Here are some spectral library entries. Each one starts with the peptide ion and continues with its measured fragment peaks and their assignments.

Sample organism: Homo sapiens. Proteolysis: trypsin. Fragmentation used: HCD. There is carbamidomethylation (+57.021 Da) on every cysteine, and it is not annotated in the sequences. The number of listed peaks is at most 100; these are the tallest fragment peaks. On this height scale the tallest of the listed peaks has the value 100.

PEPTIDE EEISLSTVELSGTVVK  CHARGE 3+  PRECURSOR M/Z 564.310
101.071 23
102.055 50 a1
110.072 8
115.087 28
120.081 84
129.066 9
129.102 57 y1-H2O
130.050 5
130.086 34 y1-NH3
133.061 67
136.076 57
143.118 10
147.113 57 y1
159.076 20
159.090 5
169.098 5
173.128 49 y3++
183.113 20
186.124 34
195.077 8
197.128 16
199.181 14
201.123 60
202.083 8
213.087 11
214.119 12
215.103 5
215.140 20 y4-NH3++
217.134 10
219.150 34
225.123 10
226.119 49
228.134 5
229.119 20
229.155 11 y2-NH3
231.097 12 a2
234.145 9
240.135 10 int(LSG-H2O)
241.082 22 b2-H2O
243.134 14
244.093 9
245.076 11
246.181 31 y2
247.145 16
258.145 13 int(LSG)
259.091 29 b2
260.198 8
270.144 11
278.115 5
312.154 14
324.120 11
326.171 17
327.167 19
331.198 24
341.146 23
345.177 15 int(SGTV)
345.251 9 y3
353.183 8
354.167 17 b3-H2O
358.170 18
362.171 5
372.179 12 b3
391.234 42
423.186 25
439.254 8
441.198 36 b4-H2O
444.247 9
459.210 11 b4
503.319 55 y5
527.893 35
536.272 20
545.906 71
554.283 19 b5-H2O
559.309 8
569.297 8
581.929 28
587.323 14
590.351 100 y6
611.266 11
641.313 10 b6-H2O
643.871 15
655.303 11
696.392 8
703.435 62 y7
707.900 18
724.353 22
742.362 11 b7-H2O
764.922 18
768.387 25
785.516 14
791.426 22
814.464 19 y8-H2O
832.477 88 y8
896.547 5
913.565 14
914.581 8
931.546 10 y9
1087.532 5
1204.626 9
1333.665 8
Match probability: 99%

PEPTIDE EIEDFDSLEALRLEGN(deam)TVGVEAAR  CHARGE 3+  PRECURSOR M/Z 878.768
183.114 2
183.148 4
197.128 30
199.180 2
215.119 4
215.139 92 a2
225.123 29 b2-H2O
227.066 4 int(ED-H2O)
235.108 3 int(DF-CO)
243.134 36 b2
245.076 19 int(ED)
263.104 3 int(DF)
276.134 2
297.156 2
301.112 2
317.193 4 y3
326.169 3
354.165 15 b3-H2O
372.178 4 b3
378.129 2 int(DFD)
423.190 3
446.234 4 y4
469.193 37 b4-H2O
487.203 9 b4
507.174 3 int(EDFD)
541.258 3
588.268 4
602.325 39 y6
616.264 15 b5-H2O
634.276 2 b5
659.329 2
672.335 3
674.645 3
686.376 2
686.863 21 y13++
701.389 9 y7
732.352 3
742.909 3
743.406 15 y14++
751.352 18
753.364 3
778.424 8
778.925 35 y15++
787.394 2
795.907 3
800.307 5
802.441 14 y8
804.464 2
813.386 3
818.321 7 b7-H2O
824.405 4
828.391 3
834.425 4
842.957 16
843.449 46 y16++
849.402 3
861.418 3
869.418 3
890.993 2 y17-H2O++
899.486 10
899.989 22 y17++
900.487 27 y17++ isotope
921.446 10
934.486 3 y18-H2O++
943.007 23
943.504 60 y18++
948.491 3
958.453 2 b17-H2O++
961.482 3
973.481 4
974.488 19 y10
978.034 3
985.499 2
991.516 3
992.013 10 y19-H2O++
1000.523 27
1001.020 100 y19++
1007.496 3
1020.508 3
1034.528 8
1035.515 3
1055.521 2
1057.538 7
1065.546 3 y20-H2O++
1074.060 11
1074.554 50 y20++
1103.517 8
1123.066 4 y21-H2O++
1131.579 26
1132.067 67 y21++
1136.528 8
1163.578 4
1187.084 4
1187.605 14
1188.084 20 y22-NH3++
1195.621 15
1196.103 29
1196.594 98 y22++
1216.614 6 y12
1400.652 4 b12-H2O
Match probability: 99%

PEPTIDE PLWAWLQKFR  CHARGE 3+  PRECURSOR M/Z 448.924
120.081 2 imm(F)
129.102 9
130.065 25
132.081 8
141.102 16
145.032 2
149.023 7
149.045 2
151.042 2
158.060 5
158.096 6
159.092 75 imm(W)
167.034 2
167.055 7
168.056 2
169.052 4
170.060 4
175.119 19 y1
183.149 100 a2
187.087 13
211.144 25 b2
213.102 3
225.645 2 y3++
230.129 21 int(WA-CO)
232.061 13
239.150 3
240.134 4
241.097 6
242.150 2 int(LQ)
254.151 4
255.150 4
256.004 2
258.124 29 int(WA)
272.176 19 int(LW-CO)
274.013 1
280.669 5
281.161 2 y4-NH3++
284.009 11
300.170 22 int(LW)
305.161 2 y2-NH3
313.676 8
315.040 2
322.187 28 y2
327.673 5
328.697 2
343.015 5
344.017 6
345.994 2
346.215 7 y5++
359.028 3
360.029 18
361.026 43
362.027 72
363.024 25
371.207 12 int(LWA)
397.224 14 b3
399.183 5
416.745 2
426.876 2
428.233 2
430.743 3 y6-NH3++
431.243 7
432.086 8
433.255 2 y3-NH3
439.255 31 y6++
442.535 3
444.202 13 int(WAW)
445.259 2
468.261 25 b4
474.774 35 y7++
483.244 2
496.990 2
509.782 2
509.992 5
525.282 1
529.296 1
544.289 2
545.303 6
557.286 4 int(LWAW)
559.301 20 y8-NH3++
560.323 7
561.315 17 y4-NH3
567.814 58 y8++
578.341 75 y4
610.357 2
615.346 2
615.843 2 y9-NH3++
624.355 28 y9++
626.347 9 a5
654.337 13 b5
674.396 6 y5-NH3
675.408 2
691.424 62 y5
767.419 2 b6
860.479 7 y6-NH3
877.503 63 y6
931.515 5 y7-NH3
948.540 63 y7
960.527 4
1135.637 2
Match probability: 99%